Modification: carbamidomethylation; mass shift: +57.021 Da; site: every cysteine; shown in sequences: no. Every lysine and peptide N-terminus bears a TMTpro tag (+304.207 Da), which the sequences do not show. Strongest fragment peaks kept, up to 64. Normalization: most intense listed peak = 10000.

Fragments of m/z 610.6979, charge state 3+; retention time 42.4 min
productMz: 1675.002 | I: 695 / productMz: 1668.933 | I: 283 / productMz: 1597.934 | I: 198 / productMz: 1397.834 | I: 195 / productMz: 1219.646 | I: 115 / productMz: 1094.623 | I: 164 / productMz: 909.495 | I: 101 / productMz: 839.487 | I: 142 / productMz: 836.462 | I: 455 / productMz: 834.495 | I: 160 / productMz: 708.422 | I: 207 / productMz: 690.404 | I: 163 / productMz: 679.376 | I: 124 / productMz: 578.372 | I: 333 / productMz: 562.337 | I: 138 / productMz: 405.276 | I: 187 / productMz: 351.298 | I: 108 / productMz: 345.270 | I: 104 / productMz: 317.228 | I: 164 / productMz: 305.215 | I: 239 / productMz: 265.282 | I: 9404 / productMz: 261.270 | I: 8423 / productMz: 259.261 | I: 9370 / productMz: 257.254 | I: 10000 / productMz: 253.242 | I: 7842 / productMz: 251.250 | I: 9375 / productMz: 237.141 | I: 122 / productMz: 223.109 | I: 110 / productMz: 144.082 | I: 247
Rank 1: QQKEEQK
Assignment confidence: 90%
Runners-up: -
Mods: only the fixed ones
Precursor error: -6.0 ppm
Cleavages seen: 3 of 6
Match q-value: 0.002
Source protein: Arginine and glutamate rich 1 (Arglu1, A0A8C2M911)
Organism: Cricetulus griseus
Order taken from the database: Q2-E4, E5-Q6
Fragment ions:
ion	m/z
whole tag	305.215
a1	405.276
b6++	690.404
y3	708.422
y6	1397.834

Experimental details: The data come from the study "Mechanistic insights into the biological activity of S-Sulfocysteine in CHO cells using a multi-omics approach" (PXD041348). Origin (species): Cricetulus griseus. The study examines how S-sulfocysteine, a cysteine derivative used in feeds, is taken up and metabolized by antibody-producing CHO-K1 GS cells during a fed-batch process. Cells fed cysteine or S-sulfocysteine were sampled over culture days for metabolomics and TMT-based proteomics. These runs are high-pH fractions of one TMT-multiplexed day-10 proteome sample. Experimental condition: run type: fraction series; strain: CHO-K1 GS; material: cells; extract: tryptic peptides, high pH reversed-phase fraction; fraction: fraction 3. Cleavage enzyme: trypsin. Source instrument: timsTOF Pro.